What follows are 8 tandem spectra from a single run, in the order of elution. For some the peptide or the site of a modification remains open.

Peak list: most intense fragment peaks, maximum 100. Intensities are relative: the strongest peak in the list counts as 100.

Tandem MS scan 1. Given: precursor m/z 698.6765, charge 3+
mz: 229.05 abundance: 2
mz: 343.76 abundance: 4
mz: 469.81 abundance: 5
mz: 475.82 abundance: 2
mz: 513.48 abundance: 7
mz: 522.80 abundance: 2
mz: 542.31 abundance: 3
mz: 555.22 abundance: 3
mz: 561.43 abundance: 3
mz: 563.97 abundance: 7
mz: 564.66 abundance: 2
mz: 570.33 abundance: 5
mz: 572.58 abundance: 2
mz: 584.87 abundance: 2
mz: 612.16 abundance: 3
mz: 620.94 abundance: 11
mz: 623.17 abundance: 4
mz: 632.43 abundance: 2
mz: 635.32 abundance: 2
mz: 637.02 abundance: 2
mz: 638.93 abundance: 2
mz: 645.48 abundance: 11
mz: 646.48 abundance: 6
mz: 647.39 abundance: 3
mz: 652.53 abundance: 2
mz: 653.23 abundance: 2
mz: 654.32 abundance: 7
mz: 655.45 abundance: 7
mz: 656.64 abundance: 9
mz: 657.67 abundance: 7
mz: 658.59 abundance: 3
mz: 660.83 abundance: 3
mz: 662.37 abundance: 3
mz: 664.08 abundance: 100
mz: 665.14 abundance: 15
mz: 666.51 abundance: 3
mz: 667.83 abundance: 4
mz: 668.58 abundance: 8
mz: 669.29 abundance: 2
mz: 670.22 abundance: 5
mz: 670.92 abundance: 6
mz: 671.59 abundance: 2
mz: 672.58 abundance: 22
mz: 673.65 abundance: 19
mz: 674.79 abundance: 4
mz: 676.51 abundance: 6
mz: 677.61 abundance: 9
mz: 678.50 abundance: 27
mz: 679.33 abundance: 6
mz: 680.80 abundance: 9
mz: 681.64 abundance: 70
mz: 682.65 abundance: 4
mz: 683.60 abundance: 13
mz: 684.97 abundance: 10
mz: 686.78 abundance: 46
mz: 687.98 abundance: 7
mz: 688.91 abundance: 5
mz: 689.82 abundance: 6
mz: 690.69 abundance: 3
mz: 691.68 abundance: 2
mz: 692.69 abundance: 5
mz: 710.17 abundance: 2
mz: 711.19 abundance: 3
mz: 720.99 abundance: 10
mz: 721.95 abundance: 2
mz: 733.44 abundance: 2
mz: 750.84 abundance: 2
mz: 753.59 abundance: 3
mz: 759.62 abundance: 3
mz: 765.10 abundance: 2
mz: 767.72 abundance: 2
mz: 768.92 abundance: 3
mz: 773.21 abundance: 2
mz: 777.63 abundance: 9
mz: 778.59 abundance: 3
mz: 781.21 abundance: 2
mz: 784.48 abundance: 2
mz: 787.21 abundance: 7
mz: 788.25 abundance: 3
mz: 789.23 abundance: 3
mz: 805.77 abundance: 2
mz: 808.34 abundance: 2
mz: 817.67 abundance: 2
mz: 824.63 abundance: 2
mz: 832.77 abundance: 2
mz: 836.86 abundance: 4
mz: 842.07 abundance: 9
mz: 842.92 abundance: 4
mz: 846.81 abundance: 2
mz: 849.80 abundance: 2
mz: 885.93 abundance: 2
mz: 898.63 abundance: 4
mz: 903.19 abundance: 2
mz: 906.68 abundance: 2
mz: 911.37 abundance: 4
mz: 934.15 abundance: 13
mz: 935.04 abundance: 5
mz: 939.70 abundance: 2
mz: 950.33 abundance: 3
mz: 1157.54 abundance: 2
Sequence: no peptide assigned

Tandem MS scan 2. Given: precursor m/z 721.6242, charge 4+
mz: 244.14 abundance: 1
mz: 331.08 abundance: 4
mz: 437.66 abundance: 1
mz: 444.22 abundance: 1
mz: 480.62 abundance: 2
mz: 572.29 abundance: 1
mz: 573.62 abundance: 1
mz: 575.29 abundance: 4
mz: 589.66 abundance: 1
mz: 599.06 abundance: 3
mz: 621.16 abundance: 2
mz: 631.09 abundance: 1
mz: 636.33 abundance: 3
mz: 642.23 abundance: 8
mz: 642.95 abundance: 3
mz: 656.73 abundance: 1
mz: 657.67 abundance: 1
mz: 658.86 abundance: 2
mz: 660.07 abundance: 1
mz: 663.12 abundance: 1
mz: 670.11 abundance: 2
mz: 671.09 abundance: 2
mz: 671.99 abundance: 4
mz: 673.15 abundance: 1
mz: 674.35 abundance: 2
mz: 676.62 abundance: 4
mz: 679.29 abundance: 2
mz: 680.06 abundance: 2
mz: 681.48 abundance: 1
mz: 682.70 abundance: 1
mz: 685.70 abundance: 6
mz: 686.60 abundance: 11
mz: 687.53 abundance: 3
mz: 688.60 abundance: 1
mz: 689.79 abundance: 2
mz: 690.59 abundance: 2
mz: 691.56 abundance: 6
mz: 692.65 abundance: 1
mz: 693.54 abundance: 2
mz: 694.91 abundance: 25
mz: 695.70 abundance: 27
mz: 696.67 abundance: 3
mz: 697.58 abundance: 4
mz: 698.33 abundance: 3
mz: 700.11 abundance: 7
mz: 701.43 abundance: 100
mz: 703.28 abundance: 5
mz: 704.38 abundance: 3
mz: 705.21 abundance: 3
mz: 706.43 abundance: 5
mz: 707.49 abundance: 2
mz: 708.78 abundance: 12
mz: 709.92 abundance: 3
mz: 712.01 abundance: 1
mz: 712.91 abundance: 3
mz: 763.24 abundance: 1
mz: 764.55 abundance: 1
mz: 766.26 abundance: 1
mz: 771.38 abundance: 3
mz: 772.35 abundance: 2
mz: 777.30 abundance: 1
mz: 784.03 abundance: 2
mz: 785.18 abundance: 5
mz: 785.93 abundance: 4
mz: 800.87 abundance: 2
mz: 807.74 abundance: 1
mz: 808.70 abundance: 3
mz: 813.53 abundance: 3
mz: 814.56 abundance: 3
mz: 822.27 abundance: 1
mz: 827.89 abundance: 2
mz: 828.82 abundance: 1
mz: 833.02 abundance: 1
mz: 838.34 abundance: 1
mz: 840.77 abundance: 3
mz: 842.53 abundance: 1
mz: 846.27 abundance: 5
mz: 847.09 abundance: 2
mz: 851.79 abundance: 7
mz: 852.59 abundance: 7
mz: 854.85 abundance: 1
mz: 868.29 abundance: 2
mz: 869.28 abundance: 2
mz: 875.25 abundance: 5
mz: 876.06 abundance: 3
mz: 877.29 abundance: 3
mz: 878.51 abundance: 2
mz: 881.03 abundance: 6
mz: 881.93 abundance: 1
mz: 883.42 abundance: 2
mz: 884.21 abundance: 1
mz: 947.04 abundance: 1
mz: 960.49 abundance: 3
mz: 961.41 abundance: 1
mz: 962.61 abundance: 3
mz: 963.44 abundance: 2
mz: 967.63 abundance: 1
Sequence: unidentified

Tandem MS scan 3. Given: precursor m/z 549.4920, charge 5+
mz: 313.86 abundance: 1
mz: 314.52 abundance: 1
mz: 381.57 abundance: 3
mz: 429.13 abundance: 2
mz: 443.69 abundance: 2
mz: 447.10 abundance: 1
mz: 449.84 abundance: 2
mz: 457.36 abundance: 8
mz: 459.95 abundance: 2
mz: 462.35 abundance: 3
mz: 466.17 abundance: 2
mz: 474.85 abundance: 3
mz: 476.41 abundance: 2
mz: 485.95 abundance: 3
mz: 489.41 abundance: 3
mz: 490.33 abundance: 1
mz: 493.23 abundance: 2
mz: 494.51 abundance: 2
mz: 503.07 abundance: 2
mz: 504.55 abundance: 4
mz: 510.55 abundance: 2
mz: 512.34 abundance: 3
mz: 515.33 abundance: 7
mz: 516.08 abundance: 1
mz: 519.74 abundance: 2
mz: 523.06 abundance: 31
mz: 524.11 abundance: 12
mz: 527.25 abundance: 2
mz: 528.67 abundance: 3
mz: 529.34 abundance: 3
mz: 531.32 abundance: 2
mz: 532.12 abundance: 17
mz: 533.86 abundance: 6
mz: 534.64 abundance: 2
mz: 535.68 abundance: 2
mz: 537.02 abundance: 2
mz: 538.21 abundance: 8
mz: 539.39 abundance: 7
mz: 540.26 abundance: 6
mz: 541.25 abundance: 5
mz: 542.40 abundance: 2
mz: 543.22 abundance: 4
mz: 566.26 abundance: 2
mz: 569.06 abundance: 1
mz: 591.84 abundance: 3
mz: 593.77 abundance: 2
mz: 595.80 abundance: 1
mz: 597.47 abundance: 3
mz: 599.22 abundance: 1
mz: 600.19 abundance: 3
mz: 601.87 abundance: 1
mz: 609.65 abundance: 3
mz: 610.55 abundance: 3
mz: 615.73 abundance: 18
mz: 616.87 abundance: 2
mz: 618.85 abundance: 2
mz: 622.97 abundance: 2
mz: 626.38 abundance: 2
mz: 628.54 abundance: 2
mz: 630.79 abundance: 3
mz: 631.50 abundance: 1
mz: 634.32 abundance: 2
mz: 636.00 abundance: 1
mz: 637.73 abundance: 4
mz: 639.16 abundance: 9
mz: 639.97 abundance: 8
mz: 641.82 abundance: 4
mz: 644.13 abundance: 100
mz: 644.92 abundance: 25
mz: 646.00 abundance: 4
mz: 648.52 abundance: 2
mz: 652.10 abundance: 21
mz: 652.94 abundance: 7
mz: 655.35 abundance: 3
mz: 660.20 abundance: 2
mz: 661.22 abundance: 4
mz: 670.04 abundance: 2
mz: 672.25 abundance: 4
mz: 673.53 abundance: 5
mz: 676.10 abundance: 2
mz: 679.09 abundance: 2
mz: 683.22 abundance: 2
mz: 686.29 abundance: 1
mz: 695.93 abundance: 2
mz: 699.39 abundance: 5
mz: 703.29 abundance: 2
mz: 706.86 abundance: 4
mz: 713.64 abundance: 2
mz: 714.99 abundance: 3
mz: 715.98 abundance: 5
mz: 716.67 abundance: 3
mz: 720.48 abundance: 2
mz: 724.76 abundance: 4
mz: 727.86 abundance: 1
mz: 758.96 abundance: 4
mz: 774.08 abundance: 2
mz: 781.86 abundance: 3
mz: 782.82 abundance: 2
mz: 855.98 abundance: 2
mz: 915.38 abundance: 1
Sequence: VVRALPMSRPAITAAATSVFC(+57.02)GSSHR selected as M+1 [medium]
Fragment ions: [(543.22, "y5")]

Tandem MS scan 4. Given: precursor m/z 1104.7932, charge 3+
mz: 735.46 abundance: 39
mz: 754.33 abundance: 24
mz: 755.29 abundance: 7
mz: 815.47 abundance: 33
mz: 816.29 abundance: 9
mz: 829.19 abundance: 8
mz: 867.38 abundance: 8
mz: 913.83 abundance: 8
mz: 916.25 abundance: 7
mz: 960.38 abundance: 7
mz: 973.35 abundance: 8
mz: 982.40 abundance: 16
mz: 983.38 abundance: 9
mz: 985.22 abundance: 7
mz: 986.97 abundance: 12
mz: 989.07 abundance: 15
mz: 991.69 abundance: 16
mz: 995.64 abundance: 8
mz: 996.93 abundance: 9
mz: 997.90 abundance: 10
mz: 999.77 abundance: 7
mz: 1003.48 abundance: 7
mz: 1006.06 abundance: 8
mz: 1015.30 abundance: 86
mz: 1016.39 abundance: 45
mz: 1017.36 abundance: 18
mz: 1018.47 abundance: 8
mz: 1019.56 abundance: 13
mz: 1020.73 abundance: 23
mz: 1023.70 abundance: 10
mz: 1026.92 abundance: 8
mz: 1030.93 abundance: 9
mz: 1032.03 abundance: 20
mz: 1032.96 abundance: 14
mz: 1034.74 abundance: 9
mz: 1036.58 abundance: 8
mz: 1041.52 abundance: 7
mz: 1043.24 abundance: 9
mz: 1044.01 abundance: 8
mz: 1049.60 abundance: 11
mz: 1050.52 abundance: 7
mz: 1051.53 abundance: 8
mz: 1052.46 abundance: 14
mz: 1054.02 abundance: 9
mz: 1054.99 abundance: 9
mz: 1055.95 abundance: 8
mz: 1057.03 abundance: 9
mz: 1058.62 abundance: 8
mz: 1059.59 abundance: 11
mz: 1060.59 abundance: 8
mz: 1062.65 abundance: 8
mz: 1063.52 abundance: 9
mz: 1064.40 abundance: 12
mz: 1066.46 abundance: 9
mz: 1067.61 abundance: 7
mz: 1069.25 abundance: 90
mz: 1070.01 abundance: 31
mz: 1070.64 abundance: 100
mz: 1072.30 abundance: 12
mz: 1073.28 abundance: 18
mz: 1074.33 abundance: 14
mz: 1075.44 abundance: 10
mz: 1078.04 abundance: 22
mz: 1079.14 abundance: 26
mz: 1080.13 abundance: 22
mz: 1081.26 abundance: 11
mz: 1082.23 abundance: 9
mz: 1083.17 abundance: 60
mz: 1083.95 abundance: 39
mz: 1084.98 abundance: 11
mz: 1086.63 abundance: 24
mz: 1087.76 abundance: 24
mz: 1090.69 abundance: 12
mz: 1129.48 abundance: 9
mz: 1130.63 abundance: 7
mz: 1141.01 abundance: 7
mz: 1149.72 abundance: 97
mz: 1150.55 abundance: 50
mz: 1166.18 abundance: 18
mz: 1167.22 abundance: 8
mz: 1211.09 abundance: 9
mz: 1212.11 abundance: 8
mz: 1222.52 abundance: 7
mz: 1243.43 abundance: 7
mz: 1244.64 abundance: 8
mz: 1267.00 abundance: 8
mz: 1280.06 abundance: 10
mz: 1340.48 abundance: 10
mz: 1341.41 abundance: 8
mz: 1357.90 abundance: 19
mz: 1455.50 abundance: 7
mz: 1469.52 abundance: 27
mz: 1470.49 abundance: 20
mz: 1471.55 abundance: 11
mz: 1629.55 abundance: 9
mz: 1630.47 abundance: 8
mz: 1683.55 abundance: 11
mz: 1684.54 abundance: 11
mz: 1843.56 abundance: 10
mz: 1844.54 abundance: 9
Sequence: (+57.02)-DDFDHDNVPDIDDIC(+57.02)PENFDISETDFR [very low]; alternatively DDFDH(+57.02)DNVPDIDDIC(+57.02)PENFDISETDFR [very low]
Fragment ions for the leading candidate: [(1149.72, "y19^2"), (1015.30, "b8"), (1016.39, "b8 isotope"), (735.46, "y12^2"), (815.47, "y13^2"), (1469.52, "y12"), (754.33, "y6"), (1470.49, "y12 isotope"), (1166.18, "b19^2"), (982.40, "y8"), (986.97, "y16^2"), (1684.54, "b14 isotope"), (1683.55, "b14"), (1340.48, "b11"), (1280.06, "b21^2"), (1843.56, "b15"), (983.38, "y8 isotope"), (1844.54, "b15 isotope"), (1629.55, "y13"), (1129.48, "y9"), (1630.47, "y13 isotope"), (1341.41, "b11 isotope"), (867.38, "y7"), (1243.43, "y10"), (1455.50, "b12"), (755.29, "y6 isotope"), (1130.63, "y9 isotope"), (916.25, "b7")]

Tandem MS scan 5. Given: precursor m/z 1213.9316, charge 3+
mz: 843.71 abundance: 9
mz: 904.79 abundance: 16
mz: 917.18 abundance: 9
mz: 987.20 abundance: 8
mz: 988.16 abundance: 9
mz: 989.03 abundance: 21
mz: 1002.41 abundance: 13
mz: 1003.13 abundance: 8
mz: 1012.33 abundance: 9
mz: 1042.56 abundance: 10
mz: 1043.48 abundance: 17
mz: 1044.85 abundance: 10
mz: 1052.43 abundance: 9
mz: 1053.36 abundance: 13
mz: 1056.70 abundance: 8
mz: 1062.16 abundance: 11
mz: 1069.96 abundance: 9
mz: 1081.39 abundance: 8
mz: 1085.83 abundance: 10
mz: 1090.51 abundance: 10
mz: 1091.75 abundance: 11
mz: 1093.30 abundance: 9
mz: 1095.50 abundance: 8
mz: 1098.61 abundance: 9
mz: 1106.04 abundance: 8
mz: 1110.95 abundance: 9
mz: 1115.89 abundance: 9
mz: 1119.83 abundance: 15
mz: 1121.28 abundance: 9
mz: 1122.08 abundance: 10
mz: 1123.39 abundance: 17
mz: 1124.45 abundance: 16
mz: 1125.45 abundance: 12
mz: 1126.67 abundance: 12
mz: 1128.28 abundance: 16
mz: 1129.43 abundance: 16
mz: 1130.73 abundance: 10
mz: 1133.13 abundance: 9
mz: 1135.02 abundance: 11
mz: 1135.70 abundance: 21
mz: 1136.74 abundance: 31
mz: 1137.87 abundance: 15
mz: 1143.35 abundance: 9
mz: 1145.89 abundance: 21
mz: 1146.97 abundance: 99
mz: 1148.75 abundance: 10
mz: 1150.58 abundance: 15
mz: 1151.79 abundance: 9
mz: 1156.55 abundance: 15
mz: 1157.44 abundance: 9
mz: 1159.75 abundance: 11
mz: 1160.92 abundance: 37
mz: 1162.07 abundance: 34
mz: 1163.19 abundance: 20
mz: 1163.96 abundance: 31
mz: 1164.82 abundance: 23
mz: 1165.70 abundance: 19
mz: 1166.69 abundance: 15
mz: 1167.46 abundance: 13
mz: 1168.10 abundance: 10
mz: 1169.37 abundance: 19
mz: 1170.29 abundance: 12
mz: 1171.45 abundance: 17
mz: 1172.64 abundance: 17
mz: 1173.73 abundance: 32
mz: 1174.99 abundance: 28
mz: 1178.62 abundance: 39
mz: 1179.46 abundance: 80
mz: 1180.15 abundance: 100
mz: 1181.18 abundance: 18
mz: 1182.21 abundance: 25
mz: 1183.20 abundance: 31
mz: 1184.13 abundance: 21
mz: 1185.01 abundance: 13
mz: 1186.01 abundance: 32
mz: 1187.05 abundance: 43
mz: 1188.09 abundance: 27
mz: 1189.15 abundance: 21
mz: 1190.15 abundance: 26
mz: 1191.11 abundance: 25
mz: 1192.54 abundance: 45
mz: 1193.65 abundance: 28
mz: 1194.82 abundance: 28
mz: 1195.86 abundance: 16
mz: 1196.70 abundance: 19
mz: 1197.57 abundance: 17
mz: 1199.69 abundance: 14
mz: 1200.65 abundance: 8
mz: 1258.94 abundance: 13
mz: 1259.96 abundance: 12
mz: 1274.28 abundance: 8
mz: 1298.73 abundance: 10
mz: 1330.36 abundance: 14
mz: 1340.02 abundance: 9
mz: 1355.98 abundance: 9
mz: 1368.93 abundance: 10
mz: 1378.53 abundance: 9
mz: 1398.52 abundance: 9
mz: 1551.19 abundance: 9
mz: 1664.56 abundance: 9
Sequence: no reliable match

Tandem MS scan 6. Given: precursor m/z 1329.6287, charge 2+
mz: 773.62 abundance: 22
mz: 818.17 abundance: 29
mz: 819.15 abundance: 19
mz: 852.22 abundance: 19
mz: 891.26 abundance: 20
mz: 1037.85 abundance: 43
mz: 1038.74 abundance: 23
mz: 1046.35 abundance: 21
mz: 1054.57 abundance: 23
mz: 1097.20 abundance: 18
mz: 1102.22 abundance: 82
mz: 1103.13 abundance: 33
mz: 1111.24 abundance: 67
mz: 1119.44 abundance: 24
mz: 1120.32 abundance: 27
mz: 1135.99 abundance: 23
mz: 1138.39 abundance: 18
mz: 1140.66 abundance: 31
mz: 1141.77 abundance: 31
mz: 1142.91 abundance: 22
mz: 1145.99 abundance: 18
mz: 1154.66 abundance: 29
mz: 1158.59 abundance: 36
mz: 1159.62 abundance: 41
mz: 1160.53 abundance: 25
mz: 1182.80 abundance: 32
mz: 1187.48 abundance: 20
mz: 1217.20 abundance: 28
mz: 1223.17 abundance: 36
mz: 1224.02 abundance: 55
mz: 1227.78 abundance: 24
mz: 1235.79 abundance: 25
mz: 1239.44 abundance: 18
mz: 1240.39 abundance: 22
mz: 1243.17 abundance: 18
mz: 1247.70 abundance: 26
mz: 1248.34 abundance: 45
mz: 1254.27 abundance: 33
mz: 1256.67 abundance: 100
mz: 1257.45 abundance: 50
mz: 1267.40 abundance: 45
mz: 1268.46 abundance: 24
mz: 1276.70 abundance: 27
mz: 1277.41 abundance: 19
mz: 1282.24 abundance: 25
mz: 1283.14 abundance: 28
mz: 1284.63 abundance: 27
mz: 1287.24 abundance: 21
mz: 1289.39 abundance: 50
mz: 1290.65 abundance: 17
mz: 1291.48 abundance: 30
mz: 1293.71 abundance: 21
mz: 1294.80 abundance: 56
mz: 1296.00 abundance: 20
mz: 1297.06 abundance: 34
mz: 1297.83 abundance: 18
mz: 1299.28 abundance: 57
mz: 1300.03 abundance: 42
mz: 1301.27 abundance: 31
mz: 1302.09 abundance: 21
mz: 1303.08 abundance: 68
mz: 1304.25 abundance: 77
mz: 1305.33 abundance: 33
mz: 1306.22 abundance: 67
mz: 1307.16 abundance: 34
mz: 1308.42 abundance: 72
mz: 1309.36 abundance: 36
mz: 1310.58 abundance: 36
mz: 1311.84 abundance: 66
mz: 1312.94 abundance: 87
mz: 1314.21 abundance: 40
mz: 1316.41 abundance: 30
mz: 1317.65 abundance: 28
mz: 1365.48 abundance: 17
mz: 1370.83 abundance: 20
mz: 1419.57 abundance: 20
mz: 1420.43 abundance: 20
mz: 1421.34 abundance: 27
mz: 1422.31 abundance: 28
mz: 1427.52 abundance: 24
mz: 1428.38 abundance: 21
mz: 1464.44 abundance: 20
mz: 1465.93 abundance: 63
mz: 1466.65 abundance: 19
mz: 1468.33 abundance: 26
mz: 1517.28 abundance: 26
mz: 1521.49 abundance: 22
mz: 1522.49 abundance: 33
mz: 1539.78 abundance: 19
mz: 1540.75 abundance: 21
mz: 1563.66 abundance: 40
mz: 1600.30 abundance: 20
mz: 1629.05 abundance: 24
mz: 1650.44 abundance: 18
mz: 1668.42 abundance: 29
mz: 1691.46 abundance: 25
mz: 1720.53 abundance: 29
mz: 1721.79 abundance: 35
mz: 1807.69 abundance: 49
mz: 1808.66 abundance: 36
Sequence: (+57.02)-GVEIEGPLSAQTNWDIAHMISGFE [very low]
Fragment ions: [(1102.22, "y20^2"), (1158.59, "y21^2"), (1223.17, "y22^2"), (1119.44, "y10"), (1540.75, "b14 isotope"), (1420.43, "y12 isotope"), (1419.57, "y12"), (891.26, "y8"), (1539.78, "b14"), (1138.39, "b11"), (1239.44, "b12")]

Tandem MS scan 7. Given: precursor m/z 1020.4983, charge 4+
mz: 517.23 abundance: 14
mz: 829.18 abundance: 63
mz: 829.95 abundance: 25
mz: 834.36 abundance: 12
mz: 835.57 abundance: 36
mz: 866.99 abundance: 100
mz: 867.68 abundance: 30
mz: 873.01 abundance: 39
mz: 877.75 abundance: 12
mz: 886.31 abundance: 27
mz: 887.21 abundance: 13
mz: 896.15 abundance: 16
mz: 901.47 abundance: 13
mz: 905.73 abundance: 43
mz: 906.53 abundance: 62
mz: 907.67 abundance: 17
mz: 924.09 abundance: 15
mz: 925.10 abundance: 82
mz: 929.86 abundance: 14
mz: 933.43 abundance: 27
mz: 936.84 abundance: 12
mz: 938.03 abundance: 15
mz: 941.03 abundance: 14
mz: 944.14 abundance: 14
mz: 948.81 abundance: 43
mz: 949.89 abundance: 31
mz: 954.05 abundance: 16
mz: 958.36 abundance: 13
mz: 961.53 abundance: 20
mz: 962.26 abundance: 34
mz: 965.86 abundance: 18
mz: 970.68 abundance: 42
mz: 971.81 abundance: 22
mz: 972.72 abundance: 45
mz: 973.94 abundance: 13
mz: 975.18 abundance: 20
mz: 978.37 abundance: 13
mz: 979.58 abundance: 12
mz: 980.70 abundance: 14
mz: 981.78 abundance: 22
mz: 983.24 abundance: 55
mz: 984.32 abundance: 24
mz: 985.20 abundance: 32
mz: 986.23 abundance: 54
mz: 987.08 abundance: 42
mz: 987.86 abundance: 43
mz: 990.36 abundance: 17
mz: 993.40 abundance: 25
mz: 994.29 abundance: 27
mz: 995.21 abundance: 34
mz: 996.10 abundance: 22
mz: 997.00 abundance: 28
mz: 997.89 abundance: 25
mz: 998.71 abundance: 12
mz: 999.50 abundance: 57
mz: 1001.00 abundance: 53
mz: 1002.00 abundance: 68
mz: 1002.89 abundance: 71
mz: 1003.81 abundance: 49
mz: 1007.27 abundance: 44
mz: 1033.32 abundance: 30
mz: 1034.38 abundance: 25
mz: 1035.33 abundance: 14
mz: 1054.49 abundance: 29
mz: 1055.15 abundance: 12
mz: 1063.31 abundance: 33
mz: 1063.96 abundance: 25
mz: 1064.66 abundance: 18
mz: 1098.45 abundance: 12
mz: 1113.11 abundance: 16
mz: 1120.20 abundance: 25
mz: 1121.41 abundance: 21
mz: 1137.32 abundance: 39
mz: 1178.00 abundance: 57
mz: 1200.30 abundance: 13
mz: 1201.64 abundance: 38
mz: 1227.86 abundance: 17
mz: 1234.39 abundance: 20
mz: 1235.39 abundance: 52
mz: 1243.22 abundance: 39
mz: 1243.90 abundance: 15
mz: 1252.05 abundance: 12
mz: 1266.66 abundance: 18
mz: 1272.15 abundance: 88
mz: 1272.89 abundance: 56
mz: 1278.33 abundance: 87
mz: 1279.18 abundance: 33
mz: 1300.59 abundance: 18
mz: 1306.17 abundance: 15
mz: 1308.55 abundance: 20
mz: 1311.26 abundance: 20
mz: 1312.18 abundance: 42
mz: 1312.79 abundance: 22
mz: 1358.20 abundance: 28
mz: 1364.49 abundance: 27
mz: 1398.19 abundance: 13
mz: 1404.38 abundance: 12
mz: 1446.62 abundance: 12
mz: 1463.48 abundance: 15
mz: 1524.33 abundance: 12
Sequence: AH(+57.02)FNLDESGVLSLDRVESVFETLVEDSPEEESTLTK [very low]; alternatively (+57.02)-AHFNLDESGVLSLDRVESVFETLVEDSPEEESTLTK [very low]; alternatively AHFNLDESGVLSLDRVE(+57.02)SVFETLVEDSPEEESTLTK [very low]; alternatively AHFNLDESGVLSLD(+57.02)RVESVFETLVEDSPEEESTLTK [very low]
Fragment ions for the leading candidate: [(1235.39, "y11"), (970.68, "b17^2"), (1137.32, "b20^2"), (873.01, "b23^3"), (1201.64, "b21^2"), (985.20, "y26^3"), (1033.32, "y9"), (1358.20, "b24^2"), (1364.49, "y12"), (1034.38, "y9 isotope"), (1463.48, "y13"), (1252.05, "b22^2"), (1446.62, "y13-NH3")]

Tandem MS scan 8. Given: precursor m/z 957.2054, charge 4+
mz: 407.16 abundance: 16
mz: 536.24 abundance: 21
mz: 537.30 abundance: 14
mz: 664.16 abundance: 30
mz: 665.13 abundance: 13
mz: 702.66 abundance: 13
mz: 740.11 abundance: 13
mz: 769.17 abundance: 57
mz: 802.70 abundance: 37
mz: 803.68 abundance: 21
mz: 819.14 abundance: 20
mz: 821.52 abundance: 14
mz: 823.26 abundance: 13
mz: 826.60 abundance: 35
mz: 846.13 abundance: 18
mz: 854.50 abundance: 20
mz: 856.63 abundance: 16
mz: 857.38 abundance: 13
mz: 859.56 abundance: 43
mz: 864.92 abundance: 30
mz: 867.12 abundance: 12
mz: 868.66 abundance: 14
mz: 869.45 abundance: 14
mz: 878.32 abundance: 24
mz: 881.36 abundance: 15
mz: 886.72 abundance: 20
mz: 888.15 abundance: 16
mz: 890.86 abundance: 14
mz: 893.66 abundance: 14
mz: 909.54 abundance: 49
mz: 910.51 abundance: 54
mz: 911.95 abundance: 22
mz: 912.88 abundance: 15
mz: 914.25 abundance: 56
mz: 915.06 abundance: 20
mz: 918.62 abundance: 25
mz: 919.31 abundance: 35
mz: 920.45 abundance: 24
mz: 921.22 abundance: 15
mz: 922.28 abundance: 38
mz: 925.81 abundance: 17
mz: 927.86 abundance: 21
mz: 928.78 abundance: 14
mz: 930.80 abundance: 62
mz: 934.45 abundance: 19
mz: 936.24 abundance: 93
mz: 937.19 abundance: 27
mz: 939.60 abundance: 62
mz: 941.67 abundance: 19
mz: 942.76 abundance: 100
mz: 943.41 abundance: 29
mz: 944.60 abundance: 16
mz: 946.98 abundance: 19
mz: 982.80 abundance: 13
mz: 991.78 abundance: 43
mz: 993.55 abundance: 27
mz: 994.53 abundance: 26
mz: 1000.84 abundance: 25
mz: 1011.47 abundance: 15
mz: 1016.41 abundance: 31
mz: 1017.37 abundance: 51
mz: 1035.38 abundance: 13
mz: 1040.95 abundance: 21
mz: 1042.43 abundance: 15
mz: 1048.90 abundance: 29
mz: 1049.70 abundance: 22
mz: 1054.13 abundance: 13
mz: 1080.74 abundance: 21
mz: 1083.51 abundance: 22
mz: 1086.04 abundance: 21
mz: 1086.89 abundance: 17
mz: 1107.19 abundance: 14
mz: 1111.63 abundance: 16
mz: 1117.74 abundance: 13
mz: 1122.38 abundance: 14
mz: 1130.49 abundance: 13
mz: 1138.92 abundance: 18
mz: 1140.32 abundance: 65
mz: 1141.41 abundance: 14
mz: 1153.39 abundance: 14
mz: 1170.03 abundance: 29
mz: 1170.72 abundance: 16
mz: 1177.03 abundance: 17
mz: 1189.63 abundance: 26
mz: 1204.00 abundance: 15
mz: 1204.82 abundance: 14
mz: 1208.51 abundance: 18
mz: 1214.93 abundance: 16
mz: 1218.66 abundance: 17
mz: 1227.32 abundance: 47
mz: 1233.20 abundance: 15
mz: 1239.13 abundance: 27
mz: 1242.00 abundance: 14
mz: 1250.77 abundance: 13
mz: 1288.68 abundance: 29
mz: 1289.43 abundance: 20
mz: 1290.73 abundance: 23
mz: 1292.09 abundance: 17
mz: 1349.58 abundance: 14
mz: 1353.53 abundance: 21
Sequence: ATPPQIVN(+0.98)GNHYC(+57.02)GDYELFVEAVEQDTLQEFLK [low]; alternatively ATPPQIVNGN(+0.98)HYC(+57.02)GDYELFVEAVEQDTLQEFLK [very low]; alternatively ATPPQ(+0.98)IVNGNHYC(+57.02)GDYELFVEAVEQDTLQEFLK [very low]
Fragment ions for the leading candidate: [(1016.41, "b18^2"), (1288.68, "b23^2"), (993.55, "y8 or b10"), (1239.13, "b22^2"), (878.32, "y7"), (536.24, "y4"), (407.16, "y3"), (1349.58, "y11"), (1130.49, "b11"), (1250.77, "y10")]

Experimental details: The peptides come from proteins digested with trypsin. Fragmentation mode: CID. Fragment m/z values are accurate only to about 0.5.